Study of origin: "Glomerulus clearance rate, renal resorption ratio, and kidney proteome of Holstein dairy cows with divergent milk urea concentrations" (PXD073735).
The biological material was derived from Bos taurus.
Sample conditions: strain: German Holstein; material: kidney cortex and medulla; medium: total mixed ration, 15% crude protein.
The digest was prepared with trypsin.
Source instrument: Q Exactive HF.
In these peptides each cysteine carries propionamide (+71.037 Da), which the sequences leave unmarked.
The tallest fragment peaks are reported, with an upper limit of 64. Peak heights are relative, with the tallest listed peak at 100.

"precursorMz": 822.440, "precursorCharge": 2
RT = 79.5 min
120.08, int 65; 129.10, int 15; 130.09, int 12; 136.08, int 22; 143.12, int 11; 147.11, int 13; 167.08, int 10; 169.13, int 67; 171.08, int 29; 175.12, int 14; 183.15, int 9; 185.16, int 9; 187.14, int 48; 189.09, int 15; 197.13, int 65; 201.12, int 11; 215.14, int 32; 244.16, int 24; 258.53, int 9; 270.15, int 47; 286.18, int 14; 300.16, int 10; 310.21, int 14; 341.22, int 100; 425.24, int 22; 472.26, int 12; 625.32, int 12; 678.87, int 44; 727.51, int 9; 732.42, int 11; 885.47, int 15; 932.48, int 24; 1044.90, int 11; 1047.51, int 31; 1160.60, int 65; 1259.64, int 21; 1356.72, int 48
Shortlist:
1. TSVPVLDAELFMPPK (prob. 99%)
Matched intensity: 74%
Bonds covered: 10 of 14
Protein match: Elongator complex protein 1 (ELP1, A0A3Q1M6R3)
Location: 1305-1319
Taxon: Bos taurus
Neutral mass: 1642.865 Da
Assigned peaks:
120.08 Imm-F
129.10 y1-H2O
130.09 y1-NH3
147.11 y1
169.13 internal VP-CO
171.08 b2-H2O
189.09 b2
197.13 internal VP
244.16 y2
270.15 b3-H2O
300.16 internal LDA
310.21 internal PVL
341.22 y3
425.24 internal PVLD
472.26 y4
678.87 y12++
732.42 y6
932.48 y8
1047.51 y9
1160.60 y10
1356.72 y12